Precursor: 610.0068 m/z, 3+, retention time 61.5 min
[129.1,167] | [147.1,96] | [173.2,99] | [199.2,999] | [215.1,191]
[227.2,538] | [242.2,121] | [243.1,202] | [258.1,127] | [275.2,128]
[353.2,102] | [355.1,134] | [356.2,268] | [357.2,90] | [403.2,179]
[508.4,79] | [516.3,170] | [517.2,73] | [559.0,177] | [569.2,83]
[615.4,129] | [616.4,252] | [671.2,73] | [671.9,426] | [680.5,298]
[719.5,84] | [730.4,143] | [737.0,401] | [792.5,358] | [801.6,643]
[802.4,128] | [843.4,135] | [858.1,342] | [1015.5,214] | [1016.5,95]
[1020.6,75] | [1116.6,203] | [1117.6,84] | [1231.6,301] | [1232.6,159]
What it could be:
- ILELQDTGDLDVLKQK (99%)
Mods: none
Theoretical neutral mass: 1826.9989 Da
Mass error: -0.2 ppm
Explained intensity: 81%
Backbone bonds with an ion: 14 of 15
Source protein: Glutamate receptor ionotropic, delta-1 (Grid1, Q61627)
Protein positions: 788-803
Matched peaks: 129.1 (y1-H2O) | 147.1 (y1) | 199.2 (a2) | 227.2 (b2) | 258.1 (y2-NH3) | 275.2 (y2) | 356.2 (b3) | 357.2 (b3 M+1) | 403.2 (y3) | 508.4 (y9^2) | 516.3 (y4) | 517.2 (y4 M+1) | 559.0 (y10^2) | 615.4 (y5) | 616.4 (y11^2) | 671.2 (y12-H2O^2) | 680.5 (y12^2) | 730.4 (y6) | 737.0 (y13^2) | 792.5 (y14-H2O^2) | 801.6 (y14^2) | 843.4 (y7) | 858.1 (y15^2) | 1015.5 (y9) | 1016.5 (y9 M+1) | 1116.6 (y10) | 1117.6 (y10 M+1) | 1231.6 (y11) | 1232.6 (y11 M+1)

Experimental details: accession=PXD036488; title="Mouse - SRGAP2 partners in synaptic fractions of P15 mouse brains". The biological source of the sample is Mus musculus. Experimental condition: strain: Swiss; material: brain synaptic membrane fraction; time: postnatal day 15; extract: co-immunoprecipitation, on-bead tryptic digest. Cleaved with trypsin. Instrument = Orbitrap Fusion; fragmentation = HCD. Fragment tolerance: 0.5 m/z.